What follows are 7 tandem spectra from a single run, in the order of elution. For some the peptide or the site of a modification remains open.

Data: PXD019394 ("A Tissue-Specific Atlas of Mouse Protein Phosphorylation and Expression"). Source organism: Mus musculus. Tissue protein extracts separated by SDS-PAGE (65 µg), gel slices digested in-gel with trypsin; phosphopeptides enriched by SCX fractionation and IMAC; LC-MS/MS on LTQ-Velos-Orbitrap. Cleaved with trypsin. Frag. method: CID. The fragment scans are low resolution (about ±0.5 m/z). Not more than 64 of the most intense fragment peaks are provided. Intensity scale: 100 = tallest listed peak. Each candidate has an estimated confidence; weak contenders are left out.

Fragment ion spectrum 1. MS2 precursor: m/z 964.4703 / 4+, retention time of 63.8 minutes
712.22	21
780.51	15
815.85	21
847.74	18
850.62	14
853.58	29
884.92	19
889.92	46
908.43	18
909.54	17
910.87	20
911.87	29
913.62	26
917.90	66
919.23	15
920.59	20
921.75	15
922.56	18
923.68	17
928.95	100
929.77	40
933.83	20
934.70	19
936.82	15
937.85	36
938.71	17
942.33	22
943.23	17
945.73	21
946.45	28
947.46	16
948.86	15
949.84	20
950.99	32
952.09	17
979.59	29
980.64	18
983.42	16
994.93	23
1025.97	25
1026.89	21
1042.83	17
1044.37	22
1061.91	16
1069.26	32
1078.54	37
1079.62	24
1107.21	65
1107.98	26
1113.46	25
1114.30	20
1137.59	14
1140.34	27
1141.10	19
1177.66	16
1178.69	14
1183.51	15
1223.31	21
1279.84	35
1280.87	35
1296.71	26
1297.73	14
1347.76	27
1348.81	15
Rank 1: AVEHVDEGAFQLPHVMQVVTQDGAGTSHTTYLQC(cam)K as its M+1 isotope [weak] or AVEHVDEGAFQLPHVMQ(deam)VVTQDGAGTSHTTYLQC(cam)K [very weak] or AVEHVDEGAFQ(deam)LPHVMQVVTQDGAGTSHTTYLQC(cam)K [very weak]
Fragment matches (first sequence): 1107.21 -> y30^3 | 1279.84 -> y23^2 | 1296.71 -> b12 | 913.62 -> y7 | 908.43 -> b9 | 983.42 -> y18^2 | 1183.51 -> b11 | 1297.73 -> b12+i | 1137.59 -> y9

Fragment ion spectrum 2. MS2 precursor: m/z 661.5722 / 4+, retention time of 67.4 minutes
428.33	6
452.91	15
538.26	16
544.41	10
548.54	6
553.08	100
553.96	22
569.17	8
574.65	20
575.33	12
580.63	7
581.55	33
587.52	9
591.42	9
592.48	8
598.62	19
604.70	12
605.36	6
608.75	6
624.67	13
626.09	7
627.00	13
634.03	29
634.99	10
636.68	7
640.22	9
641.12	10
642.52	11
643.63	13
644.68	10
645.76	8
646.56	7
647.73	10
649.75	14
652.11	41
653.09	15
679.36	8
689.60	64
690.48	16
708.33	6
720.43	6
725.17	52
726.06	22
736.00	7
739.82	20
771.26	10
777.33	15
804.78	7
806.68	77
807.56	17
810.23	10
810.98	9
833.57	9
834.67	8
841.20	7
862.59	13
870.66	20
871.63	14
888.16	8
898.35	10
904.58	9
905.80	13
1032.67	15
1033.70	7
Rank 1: TNVLYELAQYASE(cam)PSEQEHLHK [very weak] or TNVLYELAQYASEPSEQEH(cam)LHK [very weak] or TNVLYELAQYASEPSEQEHLH(cam)K [very weak] or TNVLYELAQYASEPSEQE(cam)HLHK [very weak]
Fragment matches (first sequence): 553.08 -> y9^2 | 806.68 -> y13^2 | 689.60 -> y11^2 | 725.17 -> y12^2 | 634.03 -> b11^2 | 870.66 -> y14^2 | 1032.67 -> b9 | 862.59 -> b15^2 | 833.57 -> b7 | 591.42 -> b5 | 904.58 -> b8 | 1033.70 -> b9+i | 720.43 -> b6 | 428.33 -> b4

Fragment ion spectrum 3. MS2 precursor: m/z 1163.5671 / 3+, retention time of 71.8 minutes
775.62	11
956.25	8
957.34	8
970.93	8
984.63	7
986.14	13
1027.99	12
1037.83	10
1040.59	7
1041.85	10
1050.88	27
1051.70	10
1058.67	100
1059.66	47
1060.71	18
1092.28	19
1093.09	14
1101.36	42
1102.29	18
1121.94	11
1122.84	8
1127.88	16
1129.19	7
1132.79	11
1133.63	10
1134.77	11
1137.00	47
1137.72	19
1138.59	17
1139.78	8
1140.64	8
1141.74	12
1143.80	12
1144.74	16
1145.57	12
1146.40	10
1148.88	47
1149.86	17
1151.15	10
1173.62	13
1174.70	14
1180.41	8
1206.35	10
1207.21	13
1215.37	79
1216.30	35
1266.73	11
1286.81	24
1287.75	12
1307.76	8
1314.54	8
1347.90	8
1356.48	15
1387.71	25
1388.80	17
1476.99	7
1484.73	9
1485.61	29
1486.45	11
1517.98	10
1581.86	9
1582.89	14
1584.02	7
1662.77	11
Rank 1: YLELPPRPSPESSESDWETLDPSVLEDASLK as its M+2 isotope [strong]
Modified residues: none
Backbone bonds with an ion: 8 of 30
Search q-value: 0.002
Species: Mus musculus
Fragment matches: 1058.67 -> y10 | 1215.37 -> b21^2 | 1148.88 -> b20-H2O^2 | 1059.66 -> y10+i | 1101.36 -> b19^2 | 1050.88 -> b18^2 | 1387.71 -> y13 or y25^2 | 1286.81 -> y12 | 1092.28 -> b19-H2O^2 | 1582.89 -> b14 | 986.14 -> b17^2 | 1173.62 -> y11 | 1287.75 -> y12+i | 1132.79 -> b10-H2O | 775.62 -> y7 | 1133.63 -> b10-H2O+i | 1206.35 -> b21-H2O^2 | 1484.73 -> y27^2 | 1347.90 -> b24-H2O^2 | 1040.59 -> y10-H2O | 1584.02 -> b14+i

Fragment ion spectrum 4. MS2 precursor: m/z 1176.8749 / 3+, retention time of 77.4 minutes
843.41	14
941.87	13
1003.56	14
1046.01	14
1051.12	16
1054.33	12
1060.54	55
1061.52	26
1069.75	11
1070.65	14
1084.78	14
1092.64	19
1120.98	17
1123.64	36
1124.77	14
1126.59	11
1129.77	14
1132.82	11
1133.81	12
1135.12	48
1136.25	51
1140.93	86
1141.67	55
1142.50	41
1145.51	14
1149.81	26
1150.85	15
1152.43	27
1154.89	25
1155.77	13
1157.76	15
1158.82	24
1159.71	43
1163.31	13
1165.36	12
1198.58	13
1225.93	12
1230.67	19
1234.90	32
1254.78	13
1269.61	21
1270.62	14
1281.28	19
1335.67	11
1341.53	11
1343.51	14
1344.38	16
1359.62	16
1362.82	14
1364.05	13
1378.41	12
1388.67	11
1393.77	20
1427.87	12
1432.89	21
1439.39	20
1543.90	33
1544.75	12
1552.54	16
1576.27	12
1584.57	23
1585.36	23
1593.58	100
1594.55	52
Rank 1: NYM(ox)VQTEDQ(deam)YGFIHEALLEAVGC(cam)GNTEVPAR [weak] or N(deam)YM(ox)VQTEDQYGFIHEALLEAVGC(cam)GNTEVPAR [very weak] or NYM(ox)VQ(deam)TEDQYGFIHEALLEAVGC(cam)GNTEVPAR [very weak]
Fragment matches (first sequence): 1593.58 -> b28^2 | 1060.54 -> y10 | 1159.71 -> y11 | 1543.90 -> y28-H2O^2 or b27^2 | 1234.90 -> b21^2 | 1061.52 -> y10+i | 1439.39 -> y26^2 | 1230.67 -> y12 | 1120.98 -> y21^2 | 1359.62 -> y13 | 1003.56 -> y9 | 843.41 -> y8 | 1388.67 -> y25^2 | 1126.59 -> b9

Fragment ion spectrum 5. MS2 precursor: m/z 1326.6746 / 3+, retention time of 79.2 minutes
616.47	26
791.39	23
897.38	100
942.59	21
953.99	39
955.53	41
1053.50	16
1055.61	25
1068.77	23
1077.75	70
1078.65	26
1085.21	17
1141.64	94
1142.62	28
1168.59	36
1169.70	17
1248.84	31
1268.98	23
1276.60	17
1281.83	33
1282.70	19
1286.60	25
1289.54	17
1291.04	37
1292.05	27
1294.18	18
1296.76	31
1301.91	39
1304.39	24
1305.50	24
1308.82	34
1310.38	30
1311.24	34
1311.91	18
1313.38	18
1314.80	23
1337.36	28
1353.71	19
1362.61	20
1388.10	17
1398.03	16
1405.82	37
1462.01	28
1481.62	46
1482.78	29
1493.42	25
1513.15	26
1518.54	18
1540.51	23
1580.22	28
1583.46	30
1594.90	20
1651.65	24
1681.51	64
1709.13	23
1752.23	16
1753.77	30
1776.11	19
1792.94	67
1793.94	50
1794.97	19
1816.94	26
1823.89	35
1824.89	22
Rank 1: GILDYNHEILGQQINDFTLPDVN(deam)LIGEHSDAAELGR [strong]
Modified residues: deamidation on N23
Backbone bonds with an ion: 15 of 35
Species: Mus musculus
Fragment matches: 1141.64 -> y11 or b20^2 | 1481.62 -> b13 | 955.53 -> y9 | 953.99 -> y18^2 | 1405.82 -> y26^2 | 1168.59 -> b10 | 1823.89 -> b16 | 1248.84 -> b22^2 | 1583.46 -> y29^2 | 616.47 -> y6 | 1055.61 -> b9 | 1304.39 -> y24-H2O^2 | 791.39 -> y15^2 | 1268.98 -> b35^3 | 1824.89 -> b16+i | 942.59 -> b8 | 1594.90 -> b14 | 1362.61 -> b24^2 | 1353.71 -> b12 | 1313.38 -> y24^2 | 1169.70 -> b10+i

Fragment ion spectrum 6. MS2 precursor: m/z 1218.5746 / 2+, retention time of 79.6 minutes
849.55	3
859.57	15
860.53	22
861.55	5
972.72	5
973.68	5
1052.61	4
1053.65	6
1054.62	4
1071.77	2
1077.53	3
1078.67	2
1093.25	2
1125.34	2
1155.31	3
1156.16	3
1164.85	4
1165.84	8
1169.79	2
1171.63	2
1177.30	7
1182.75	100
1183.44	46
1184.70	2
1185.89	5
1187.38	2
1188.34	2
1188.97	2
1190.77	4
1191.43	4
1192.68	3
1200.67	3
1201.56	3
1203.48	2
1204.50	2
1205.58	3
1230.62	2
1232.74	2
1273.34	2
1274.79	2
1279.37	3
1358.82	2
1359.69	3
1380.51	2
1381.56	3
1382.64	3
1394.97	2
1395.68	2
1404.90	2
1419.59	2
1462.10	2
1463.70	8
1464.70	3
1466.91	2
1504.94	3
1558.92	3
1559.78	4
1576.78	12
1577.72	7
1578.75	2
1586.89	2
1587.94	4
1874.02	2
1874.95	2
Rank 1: VFEEMNVDLQEELPSLWNSR as its M+1 isotope [weak] or VFEEMNVDLQEELPSLWN(deam)SR [weak]
Fragment matches (first sequence): 859.57 -> y7 | 1576.78 -> b13 | 1463.70 -> b12 | 1577.72 -> b13+i | 972.72 -> y8 | 1559.78 -> b13-NH3 | 1464.70 -> b12+i | 1558.92 -> b13-H2O | 1077.53 -> b9 | 849.55 -> b7 | 1205.58 -> b10 | 1358.82 -> y11 | 1078.67 -> b9+i | 1874.02 -> b16 | 1874.95 -> b16+i

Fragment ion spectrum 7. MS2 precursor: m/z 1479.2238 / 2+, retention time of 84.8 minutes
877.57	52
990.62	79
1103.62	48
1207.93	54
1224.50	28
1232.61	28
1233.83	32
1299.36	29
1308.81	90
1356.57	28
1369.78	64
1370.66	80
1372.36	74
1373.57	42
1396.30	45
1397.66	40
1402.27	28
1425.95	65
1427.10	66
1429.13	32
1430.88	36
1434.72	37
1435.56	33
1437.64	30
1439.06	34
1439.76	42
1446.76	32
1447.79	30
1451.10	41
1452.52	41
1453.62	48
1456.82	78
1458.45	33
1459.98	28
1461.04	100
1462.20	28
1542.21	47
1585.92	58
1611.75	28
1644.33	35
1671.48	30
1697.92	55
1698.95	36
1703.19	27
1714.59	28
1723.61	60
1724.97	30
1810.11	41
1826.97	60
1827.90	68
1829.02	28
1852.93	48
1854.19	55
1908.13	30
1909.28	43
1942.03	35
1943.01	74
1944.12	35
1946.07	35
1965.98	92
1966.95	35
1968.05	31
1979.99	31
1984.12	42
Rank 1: VLESINVQMDEN(deam)TLHEILC(cam)EVDLNK as its M+1 isotope [weak] or VLESIN(deam)VQMDENTLHEILC(cam)EVDLNK as its M+1 isotope [very weak] or VLESINVQ(deam)MDENTLHEILC(cam)EVDLNK as its M+1 isotope [very weak]
Species: Mus musculus
Fragment matches (first sequence): 990.62 -> y8 | 1943.01 -> y16 | 1369.78 -> y11 | 877.57 -> y7 | 1103.62 -> y9 | 1698.95 -> y14 | 1944.12 -> y16+i | 1724.97 -> b15 | 1299.36 -> y22-H2O^2 | 1232.61 -> y10 | 1356.57 -> b12-NH3